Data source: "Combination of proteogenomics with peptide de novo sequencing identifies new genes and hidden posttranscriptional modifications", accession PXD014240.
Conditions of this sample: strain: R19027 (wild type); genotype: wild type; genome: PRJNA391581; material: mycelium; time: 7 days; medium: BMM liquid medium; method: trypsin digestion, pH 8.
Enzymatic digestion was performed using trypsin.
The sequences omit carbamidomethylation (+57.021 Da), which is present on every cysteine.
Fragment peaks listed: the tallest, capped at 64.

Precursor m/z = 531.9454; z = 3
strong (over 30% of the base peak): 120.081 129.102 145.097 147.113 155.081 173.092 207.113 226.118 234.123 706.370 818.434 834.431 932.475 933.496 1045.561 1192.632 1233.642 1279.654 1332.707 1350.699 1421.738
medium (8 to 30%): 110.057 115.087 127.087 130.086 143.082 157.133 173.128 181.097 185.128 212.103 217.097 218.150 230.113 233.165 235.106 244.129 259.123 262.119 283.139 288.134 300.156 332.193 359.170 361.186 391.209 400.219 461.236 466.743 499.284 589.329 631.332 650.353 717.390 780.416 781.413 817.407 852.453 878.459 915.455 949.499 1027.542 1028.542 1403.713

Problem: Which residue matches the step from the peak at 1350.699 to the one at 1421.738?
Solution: Gap: 71.039 | Match: alanine (A) | Residue mass: 71.037

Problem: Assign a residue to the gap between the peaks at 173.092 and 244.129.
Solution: The gap is 71.037, which matches alanine (A), residue mass 71.037.

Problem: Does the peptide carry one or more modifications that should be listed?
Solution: The answer is no.

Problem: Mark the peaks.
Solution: 147.113 y1 +K | 218.150 y2 +A | 332.193 y3 +N | 461.236 y4 +E | 589.329 y5 +K | 717.390 y6 +Q | 818.434 y7 +T | 932.475 y8 +N | 466.743 y8++ | 1045.561 y9 +L | 1192.632 y10 +F | 1279.654 y11 +S | 1350.699 y12 +A | 1421.738 y13 +A | 173.092 b2 +AT | 244.129 b3 +A | 129.102 y1-H2O | 130.086 y1-NH3 | 915.455 y8-NH3 | 1027.542 y9-H2O | 1028.542 y9-NH3 | 631.332 y11-H2O++ | 1403.713 y13-H2O | 155.081 b2-H2O | 226.118 b3-H2O | 145.097 a2 | 115.087 int(AA-CO) | 143.082 int(AA) | 207.113 int(SF-CO) | 212.103 int(TQ-H2O) | 217.097 int(SF-H2O) | 230.113 int(TQ) | 235.106 int(SF) | 120.081 imm(F)

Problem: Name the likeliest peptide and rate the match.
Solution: ATAASFLNTQKENAK - very strong, 99%

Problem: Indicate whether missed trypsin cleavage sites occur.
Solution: After K11; 1 in total.

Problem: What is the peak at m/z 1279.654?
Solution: The peak at m/z 1279.654 is y11: the last 11 residues (SFLNTQKENAK), charge 1+.